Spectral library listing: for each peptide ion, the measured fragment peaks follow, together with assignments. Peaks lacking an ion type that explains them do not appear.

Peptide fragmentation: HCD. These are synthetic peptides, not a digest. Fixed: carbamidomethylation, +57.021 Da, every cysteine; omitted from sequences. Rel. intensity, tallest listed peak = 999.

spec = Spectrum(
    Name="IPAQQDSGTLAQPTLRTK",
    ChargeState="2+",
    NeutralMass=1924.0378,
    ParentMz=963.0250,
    peak_list=[(906.483, 999, "y17++"), (715.447, 943, "y6"), (1387.745, 583, "y13"), (1272.728, 566, "y12"), (1515.806, 438, "y14"), (914.541, 407, "y8"), (297.155, 366, "internal-PAQ"), (843.504, 309, "y7"), (1185.696, 298, "y11"), (1714.903, 262, "y16"), (1027.621, 243, "y9"), (425.214, 199, "internal-PAQQ"), (897.970, 193, "y17-NH3++"), (954.520, 184, "p-NH3++"), (211.144, 157, "b2"), (822.436, 150, "y15++"), (1498.792, 142, "y14-NH3"), (410.240, 130, "b4"), (1128.668, 128, "y10"), (183.149, 125, "a2"), (653.321, 125, "b6"), (1643.874, 118, "y15"), (897.486, 117, "y17-H2O++"), (898.432, 112, "b9"), (954.020, 106, "p-H2O++"), (282.181, 92, "b3"), (813.930, 90, "y15-NH3++"), (404.262, 82, "y3"), (538.299, 76, "b5"), (813.430, 73, "y15-H2O++"), (698.418, 71, "y6-NH3"), (857.958, 70, "y16++"), (169.097, 70, "internal-PA"), (880.411, 68, "b9-H2O"), (826.477, 62, "y7-NH3"), (200.102, 58, "internal-AQ"), (697.436, 58, "y6-H2O"), (129.102, 56, "y1-H2O"), (257.124, 55, "internal-QQ"), (1210.605, 54, "b12"), (1255.700, 49, "y12-NH3"), (147.113, 48, "y1"), (1254.706, 48, "y12-H2O"), (264.169, 45, "b3-H2O"), (636.294, 44, "b6-NH3"), (618.394, 44, "y5"), (141.102, 42, "internal-PA-CO"), (1082.550, 42, "b11"), (101.071, 41, "imm(Q)"), (372.150, 41, "internal-QQD"), (1497.791, 41, "y14-H2O"), (517.344, 39, "y4"), (1697.882, 33, "y16-NH3")]
)
Estimated probability: 99%